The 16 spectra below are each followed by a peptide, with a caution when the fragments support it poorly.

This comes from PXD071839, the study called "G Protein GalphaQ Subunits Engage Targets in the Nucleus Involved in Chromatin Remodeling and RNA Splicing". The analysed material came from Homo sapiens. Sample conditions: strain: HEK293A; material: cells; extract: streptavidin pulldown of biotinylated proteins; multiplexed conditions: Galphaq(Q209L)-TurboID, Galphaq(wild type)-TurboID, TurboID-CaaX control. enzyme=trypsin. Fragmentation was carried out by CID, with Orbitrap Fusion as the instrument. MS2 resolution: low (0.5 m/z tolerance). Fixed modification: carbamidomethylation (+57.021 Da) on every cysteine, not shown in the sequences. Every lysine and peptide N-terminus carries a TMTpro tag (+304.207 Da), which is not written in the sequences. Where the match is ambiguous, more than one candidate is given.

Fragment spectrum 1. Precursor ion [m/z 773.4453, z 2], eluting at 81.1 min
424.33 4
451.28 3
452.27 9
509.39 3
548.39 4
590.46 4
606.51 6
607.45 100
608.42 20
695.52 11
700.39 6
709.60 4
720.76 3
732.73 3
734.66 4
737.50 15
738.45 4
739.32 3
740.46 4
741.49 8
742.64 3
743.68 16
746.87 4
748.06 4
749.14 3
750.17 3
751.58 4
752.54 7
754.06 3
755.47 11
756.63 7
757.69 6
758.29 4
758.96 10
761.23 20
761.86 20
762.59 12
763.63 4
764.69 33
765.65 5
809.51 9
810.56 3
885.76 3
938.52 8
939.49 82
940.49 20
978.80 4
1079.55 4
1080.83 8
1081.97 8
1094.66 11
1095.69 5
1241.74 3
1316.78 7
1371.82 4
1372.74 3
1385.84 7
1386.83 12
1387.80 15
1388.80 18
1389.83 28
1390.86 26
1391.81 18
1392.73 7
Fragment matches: y2 +KR (607.45), y4 +SD (809.51), y5 +E (938.52), y7 +GV (1094.66), b1 +F (452.27), b2 +G (509.39), b3 +V (608.42), b4 +E (737.50), b6 +SD (939.49), b7 +K (1371.82), a1 (424.33), p-H2O++ (764.69), b4 isotope (738.45), y4 isotope (810.56), b6 isotope (940.49), y7 isotope (1095.69), b7 isotope (1372.74)
Candidates:
  FGVESDKR - 0.85
  other - 0.15

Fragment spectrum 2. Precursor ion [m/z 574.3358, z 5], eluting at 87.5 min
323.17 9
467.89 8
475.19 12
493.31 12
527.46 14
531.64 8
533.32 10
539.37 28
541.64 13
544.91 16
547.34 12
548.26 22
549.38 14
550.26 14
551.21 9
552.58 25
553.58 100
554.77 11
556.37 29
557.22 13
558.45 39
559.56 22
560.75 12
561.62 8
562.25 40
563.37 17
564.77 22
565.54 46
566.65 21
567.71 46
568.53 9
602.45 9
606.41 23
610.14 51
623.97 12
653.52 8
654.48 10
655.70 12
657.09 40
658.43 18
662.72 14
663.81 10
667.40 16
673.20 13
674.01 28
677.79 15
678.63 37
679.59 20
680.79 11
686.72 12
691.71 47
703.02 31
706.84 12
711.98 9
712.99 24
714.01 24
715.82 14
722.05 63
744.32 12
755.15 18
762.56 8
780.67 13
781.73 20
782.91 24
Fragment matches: no assignments
Candidates: not identified

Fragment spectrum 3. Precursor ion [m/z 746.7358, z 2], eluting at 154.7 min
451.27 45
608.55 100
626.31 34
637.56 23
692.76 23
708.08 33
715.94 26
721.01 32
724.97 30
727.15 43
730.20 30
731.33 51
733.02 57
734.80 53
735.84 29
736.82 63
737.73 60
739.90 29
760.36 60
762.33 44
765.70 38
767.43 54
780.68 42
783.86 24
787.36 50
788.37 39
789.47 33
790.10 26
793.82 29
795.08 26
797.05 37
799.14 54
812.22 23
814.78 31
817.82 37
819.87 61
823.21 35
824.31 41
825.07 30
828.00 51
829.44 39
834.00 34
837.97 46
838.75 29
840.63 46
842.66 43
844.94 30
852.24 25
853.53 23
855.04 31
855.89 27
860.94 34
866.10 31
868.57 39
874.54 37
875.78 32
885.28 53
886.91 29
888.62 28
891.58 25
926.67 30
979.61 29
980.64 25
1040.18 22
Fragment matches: no assignments
Candidates: not identified

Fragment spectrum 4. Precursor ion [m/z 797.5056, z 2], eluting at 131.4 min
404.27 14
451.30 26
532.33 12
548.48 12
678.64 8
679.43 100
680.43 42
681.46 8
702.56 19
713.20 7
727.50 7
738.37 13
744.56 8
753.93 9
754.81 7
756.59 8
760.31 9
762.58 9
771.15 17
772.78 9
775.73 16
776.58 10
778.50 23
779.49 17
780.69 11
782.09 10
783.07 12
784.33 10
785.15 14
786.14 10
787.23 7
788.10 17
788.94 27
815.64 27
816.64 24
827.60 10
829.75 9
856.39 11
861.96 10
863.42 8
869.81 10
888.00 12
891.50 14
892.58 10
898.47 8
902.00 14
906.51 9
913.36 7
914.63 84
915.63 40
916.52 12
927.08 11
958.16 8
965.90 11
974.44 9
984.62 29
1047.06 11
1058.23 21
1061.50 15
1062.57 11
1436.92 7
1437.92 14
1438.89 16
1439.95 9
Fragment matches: no assignments
Candidates: no reliable match

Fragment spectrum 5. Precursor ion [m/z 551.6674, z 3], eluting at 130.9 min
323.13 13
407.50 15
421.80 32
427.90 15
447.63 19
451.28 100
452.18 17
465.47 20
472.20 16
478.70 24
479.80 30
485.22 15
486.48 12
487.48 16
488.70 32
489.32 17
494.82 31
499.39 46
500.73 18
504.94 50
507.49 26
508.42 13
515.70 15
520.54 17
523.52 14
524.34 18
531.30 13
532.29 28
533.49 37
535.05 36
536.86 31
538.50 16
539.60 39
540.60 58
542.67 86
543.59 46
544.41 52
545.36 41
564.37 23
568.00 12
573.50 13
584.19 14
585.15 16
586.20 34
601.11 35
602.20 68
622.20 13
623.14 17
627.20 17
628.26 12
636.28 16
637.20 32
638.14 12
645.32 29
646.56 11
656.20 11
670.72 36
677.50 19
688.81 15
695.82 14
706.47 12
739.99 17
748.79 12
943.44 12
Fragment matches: no assignments
Candidates: unidentified

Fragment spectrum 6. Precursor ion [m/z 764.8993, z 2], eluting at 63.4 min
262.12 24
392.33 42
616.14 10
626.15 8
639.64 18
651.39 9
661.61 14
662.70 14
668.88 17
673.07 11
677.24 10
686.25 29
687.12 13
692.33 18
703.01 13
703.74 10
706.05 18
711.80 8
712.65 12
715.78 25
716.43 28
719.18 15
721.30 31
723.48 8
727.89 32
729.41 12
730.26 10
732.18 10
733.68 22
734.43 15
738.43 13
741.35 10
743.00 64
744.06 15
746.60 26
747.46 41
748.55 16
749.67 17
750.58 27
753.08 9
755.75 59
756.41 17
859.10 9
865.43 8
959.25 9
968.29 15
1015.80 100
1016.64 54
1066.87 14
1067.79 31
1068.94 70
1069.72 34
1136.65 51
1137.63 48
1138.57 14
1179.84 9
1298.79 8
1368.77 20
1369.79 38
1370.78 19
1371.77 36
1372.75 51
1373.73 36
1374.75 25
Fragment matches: no assignments
Candidates: unknown

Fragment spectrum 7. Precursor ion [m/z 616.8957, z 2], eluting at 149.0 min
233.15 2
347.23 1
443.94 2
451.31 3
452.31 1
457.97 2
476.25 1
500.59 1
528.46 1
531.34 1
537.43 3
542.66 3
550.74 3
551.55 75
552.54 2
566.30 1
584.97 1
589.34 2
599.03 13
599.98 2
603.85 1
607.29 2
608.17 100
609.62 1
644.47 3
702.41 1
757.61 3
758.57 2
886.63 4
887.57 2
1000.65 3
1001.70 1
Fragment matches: y3 +TAR (347.23), y5 +NQ (589.34), b3 +IIL (644.47), b5 +NQ (886.63), p-H2O++ (608.17), b5 isotope (887.57)
Candidates:
  IILNQTAR - 0.35
  other - 0.65

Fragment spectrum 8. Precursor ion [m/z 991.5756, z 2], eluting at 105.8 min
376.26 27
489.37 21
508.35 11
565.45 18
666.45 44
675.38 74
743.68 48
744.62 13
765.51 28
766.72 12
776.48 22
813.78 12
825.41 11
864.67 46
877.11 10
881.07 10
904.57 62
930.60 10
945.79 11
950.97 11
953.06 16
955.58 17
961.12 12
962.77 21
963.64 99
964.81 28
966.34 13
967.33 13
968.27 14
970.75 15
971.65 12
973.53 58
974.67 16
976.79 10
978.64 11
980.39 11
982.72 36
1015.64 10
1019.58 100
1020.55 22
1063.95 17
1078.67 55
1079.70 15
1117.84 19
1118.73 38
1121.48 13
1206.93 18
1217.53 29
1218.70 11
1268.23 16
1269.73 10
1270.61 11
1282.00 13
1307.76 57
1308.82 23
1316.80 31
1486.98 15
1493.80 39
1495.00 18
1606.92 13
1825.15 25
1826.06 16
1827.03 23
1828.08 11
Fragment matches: y2 +GK (508.35), y3 +G (565.45), y4 +T (666.45), y5 +V (765.51), y6 +V (864.67), y7 +V (963.64), b1 +A (376.26), b2 +I (489.37), b4 +AD (675.38), b5 +T (776.48), b7 +GA (904.57), y7 isotope (964.81)
Candidates:
  AIADTGANVVVTGGK as its M+1 isotope - 0.90

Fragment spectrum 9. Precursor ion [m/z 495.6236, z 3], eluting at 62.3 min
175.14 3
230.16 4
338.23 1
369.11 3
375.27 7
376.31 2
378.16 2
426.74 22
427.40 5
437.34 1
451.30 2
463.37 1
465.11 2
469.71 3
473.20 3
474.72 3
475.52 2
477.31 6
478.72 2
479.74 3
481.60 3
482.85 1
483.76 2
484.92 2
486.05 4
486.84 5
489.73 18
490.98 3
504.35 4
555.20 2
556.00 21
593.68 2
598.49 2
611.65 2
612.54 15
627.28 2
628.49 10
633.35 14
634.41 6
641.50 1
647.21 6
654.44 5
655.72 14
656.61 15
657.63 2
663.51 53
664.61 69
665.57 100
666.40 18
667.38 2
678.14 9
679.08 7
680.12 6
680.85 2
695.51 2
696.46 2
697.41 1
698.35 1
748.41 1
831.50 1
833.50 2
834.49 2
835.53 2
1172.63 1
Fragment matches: y1 +R (175.14), y3 +IS (375.27), y4 +E (504.35), y5 +E (633.35), b2++ +KD (426.74), b4++ +EE (556.00), b5++ +I (612.54), b6++ +S (655.72), b2-H2O (834.49), p-H2O+++ (489.73), y3 isotope (376.31), y5 isotope (634.41), b2-H2O isotope (835.53)
Candidates:
  KDEEISR - 0.90

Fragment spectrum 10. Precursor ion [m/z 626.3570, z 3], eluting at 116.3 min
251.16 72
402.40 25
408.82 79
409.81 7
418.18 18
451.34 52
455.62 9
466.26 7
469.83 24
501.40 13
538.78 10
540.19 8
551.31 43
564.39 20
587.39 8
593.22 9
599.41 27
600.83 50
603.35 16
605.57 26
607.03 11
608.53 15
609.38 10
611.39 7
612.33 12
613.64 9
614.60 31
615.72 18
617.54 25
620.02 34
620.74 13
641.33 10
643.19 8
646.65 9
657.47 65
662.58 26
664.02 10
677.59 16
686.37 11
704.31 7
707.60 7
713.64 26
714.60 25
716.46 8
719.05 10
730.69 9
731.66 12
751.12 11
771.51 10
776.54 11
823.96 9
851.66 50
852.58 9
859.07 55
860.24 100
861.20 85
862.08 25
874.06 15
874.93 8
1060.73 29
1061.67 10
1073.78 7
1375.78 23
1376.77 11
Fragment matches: y1 +K (451.34), y2 +L (564.39), y3 +L (677.59), y4 +V (776.54), y6++ +HY (538.78), y8++ +YS (664.02), b5++ (469.83), b7++ +YV (600.83), b8++ +L (657.47), a3 (686.37), b2 or b6++ (551.31), p-H2O+++ (620.74)
Candidates:
  DMYSHYVLLK - 0.95

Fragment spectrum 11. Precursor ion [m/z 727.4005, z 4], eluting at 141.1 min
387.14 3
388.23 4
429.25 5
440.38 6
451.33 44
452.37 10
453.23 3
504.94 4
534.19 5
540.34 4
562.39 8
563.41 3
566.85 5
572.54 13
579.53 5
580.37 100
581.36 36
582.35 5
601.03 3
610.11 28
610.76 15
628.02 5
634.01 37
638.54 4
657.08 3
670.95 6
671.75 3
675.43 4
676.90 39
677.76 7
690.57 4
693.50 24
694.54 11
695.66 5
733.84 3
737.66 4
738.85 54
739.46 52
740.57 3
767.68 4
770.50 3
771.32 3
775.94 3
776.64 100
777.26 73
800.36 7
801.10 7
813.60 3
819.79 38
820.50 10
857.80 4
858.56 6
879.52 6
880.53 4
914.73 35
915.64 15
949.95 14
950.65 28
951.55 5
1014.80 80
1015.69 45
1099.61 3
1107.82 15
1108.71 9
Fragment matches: y1 +K (451.33), y2 +E (580.37), y3 +L (693.50), y4 +W (879.52), b3 +AYV (638.54), b10++ (914.73), b11++ +A (949.95), b12++ +E (1014.80), b13++ +W (1107.82), y2-H2O (562.39), y3-H2O (675.43), y1 isotope (452.37), y2 isotope (581.36), y3 isotope (694.54), y4 isotope (880.53)
Candidates:
  AYVWDNNKDLAEWLEK - 0.98

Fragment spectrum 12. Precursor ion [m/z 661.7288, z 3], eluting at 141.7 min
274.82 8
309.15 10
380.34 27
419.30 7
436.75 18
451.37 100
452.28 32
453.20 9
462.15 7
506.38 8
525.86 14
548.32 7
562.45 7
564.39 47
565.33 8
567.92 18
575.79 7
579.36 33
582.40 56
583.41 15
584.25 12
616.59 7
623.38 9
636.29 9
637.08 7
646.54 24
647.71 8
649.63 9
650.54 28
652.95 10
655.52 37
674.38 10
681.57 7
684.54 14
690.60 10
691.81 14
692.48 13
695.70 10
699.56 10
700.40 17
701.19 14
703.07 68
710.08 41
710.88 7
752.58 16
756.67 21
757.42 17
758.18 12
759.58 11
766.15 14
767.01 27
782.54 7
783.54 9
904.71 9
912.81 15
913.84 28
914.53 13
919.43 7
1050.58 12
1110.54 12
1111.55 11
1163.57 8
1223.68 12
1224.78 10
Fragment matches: y1 +K (451.37), y2 +Q (579.36), y3 +L (692.48), y10++ (783.54), b5++ (462.15), b6 +Q (1050.58), b6++ (525.86), b7 +L (1163.57), b7++ (582.40), b8++ +Q (646.54), b9++ +L (703.07), b10++ +Q (767.01), y2-NH3 (562.45), y3-H2O (674.38), y1 isotope (452.28)
Candidates:
  LLEFDQLQLQK - 0.95

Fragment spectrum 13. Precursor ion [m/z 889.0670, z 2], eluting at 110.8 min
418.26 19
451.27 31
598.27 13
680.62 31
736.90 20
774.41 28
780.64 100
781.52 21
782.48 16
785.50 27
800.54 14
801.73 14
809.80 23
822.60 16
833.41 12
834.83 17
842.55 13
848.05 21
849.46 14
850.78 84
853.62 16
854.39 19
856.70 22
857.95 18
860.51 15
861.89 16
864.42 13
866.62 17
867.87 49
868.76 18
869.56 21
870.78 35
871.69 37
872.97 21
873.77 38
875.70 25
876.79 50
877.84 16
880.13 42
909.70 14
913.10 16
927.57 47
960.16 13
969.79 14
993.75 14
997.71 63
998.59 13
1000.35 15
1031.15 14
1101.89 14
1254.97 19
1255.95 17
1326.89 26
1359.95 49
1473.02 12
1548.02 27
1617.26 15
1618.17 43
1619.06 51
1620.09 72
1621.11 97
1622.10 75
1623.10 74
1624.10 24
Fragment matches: y1 +K (451.27), y4 +PTM (780.64), y5 +F (927.57), y6 +K (1359.95), y6++ (680.62), b1 +I (418.26), b2 +K (850.78), b3 +F (997.71), b6 +PTM (1326.89), a2 (822.60), a3 (969.79), p-H2O++ (880.13), y4 isotope (781.52), b3 isotope (998.59)
Candidates:
  IKFPTMK - 0.95

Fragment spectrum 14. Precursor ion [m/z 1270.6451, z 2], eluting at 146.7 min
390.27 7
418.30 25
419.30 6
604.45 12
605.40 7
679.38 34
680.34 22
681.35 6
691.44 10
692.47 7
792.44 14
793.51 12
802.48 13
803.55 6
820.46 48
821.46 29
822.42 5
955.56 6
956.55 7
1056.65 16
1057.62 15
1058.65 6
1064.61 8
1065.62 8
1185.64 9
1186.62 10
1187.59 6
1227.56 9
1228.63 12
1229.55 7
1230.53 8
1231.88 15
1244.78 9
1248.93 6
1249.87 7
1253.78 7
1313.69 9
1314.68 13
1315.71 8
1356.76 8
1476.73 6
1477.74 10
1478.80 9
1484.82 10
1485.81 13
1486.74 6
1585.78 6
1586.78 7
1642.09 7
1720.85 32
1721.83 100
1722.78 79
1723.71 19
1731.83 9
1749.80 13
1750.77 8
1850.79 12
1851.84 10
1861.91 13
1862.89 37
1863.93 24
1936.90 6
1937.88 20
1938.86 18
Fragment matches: y3 +MIR (419.30), y5 +PY (679.38), y6 +L (792.44), y7 +Y (955.56), y8 +T (1056.65), y9 +E (1185.64), y10 +Q (1313.69), y11 +Y (1476.73), y13 +PF (1720.85), y15 +SE (1936.90), b1 +I (418.30), b2 +W (604.45), b3 +S (691.44), b4 +E (820.46), b6 +PF (1064.61), b7 +Y (1227.56), b9 +QE (1484.82), b10 +T (1585.78), b12 +YL (1861.91), b4-H2O (802.48), b11-NH3 (1731.83), a1 (390.27), b4-H2O isotope (803.55), b4 isotope (821.46), b10 isotope (1586.78)
Candidates:
  IWSEPFYQETYLPYMIR - 0.99

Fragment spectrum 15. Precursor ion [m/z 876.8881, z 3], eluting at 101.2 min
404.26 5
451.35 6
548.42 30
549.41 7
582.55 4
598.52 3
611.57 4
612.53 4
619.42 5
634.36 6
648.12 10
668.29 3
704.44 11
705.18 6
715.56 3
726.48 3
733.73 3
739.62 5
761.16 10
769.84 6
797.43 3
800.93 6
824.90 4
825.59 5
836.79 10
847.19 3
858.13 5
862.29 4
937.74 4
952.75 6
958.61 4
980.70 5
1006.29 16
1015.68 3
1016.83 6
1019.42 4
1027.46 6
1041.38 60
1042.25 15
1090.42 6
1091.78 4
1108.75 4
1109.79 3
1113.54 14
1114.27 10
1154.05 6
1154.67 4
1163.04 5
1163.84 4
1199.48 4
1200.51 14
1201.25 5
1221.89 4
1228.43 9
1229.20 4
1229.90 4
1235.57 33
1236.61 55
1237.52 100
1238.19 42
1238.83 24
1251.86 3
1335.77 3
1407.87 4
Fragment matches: y1 +K (451.35), y2 +P (548.42), y3 +K (980.70), y4 +Q (1108.75), y5 +I (1221.89), y7++ +MI (733.73), y11++ (1113.54), b1 +V (404.26), b2 +K (836.79), b3 +T (937.74), b6++ +PEM (648.12), b7 +I (1407.87), b7++ (704.44), b8++ +I (761.16), b10++ +QK (1041.38), y4-NH3 (1091.78), y2 isotope (549.41), y4 isotope (1109.79)
Candidates:
  VKTPEMIIQKPK - 0.99

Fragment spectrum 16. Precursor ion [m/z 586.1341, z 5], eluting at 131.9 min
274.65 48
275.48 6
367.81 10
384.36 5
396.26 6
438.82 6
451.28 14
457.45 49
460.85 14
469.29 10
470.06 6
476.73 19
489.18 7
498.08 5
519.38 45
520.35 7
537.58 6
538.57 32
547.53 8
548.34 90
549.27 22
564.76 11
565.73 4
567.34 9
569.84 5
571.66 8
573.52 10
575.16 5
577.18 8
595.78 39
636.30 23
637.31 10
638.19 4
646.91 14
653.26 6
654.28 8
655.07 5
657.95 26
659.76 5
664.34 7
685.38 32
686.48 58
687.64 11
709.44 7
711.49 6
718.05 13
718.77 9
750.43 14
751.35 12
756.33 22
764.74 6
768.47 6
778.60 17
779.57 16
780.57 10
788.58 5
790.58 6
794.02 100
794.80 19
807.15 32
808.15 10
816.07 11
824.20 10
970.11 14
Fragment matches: y1 +K (451.28), y2 +P (548.34), y2++ (274.65), y9++ (657.95), y10++ +G (686.48), b3 +ISM (636.30), b5 +PG (790.58), b7++ +FK (685.38), b9++ +GE (778.60), b10++ +G (807.15), y2 isotope (549.27), b3 isotope (637.31)
Candidates:
  ISMPGFKGEGPEVDVNLPK - 0.99